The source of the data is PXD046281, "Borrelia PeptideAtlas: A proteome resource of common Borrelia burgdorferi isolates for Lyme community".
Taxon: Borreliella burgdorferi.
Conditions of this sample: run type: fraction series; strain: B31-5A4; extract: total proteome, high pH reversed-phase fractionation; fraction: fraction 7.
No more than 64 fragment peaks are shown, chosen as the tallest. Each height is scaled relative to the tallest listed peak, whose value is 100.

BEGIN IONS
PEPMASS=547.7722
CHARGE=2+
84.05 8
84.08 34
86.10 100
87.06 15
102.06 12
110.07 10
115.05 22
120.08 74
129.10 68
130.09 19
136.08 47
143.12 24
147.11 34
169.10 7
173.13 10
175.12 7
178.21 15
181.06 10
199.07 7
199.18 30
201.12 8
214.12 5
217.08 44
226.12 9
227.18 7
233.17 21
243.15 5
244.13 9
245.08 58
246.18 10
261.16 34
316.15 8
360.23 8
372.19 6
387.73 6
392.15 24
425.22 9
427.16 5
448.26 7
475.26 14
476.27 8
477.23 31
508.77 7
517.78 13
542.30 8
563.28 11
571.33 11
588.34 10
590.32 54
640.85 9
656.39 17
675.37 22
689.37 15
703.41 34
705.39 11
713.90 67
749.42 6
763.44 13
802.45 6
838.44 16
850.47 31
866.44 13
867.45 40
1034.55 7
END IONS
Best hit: no confident match